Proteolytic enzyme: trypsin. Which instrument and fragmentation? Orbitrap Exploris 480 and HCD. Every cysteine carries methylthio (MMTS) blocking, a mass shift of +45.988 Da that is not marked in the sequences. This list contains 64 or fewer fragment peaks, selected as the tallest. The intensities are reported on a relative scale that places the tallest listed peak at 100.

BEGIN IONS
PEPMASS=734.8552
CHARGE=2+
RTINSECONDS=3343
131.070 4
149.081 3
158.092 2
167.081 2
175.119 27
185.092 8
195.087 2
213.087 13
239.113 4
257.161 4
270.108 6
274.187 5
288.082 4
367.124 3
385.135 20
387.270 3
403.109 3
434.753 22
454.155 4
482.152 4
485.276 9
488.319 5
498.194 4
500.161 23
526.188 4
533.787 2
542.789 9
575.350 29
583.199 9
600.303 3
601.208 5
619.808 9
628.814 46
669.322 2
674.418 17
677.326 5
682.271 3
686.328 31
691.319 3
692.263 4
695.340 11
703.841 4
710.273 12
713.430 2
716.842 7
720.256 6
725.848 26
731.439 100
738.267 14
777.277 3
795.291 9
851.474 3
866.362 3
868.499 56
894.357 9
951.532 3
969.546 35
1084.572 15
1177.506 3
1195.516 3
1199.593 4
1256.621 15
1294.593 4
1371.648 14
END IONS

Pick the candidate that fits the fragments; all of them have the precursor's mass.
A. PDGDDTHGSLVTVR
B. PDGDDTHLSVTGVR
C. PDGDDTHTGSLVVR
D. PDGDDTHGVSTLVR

D, peptide PDGDDTHGVSTLVR.

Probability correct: 0.99
Fragment matches: 158.092: y1-NH3, 175.119: y1, 185.092: a2, 195.087: int(HG), 213.087: b2, 239.113: int(TH), 257.161: y2-NH3, 270.108: b3, 274.187: y2, 288.082: int(DGD), 367.124: b4-H2O, 385.135: b4, 387.270: y3, 403.109: int(DGDD), 434.753: y8^2+, 482.152: b5-H2O, 485.276: y9^2+, 488.319: y4, 500.161: b5, 533.787: y10-H2O^2+, 542.789: y10^2+, 575.350: y5, 583.199: b6-H2O, 600.303: y11^2+, 601.208: b6, 619.808: y12-H2O^2+, 628.814: y12^2+, 674.418: y6, 677.326: y13-H2O^2+, 686.328: y13^2+, 710.273: a7, 713.430: y7-H2O, 720.256: b7-H2O, 725.848: p-H2O^2+, 731.439: y7, 738.267: b7, 777.277: b8-H2O, 795.291: b8, 851.474: y8-NH3, 866.362: a9, 868.499: y8, 894.357: b9, 951.532: y9-H2O, 969.546: y9, 1084.572: y10, 1177.506: b12-H2O, 1195.516: b12, 1199.593: y11, 1256.621: y12, 1294.593: b13, 1371.648: y13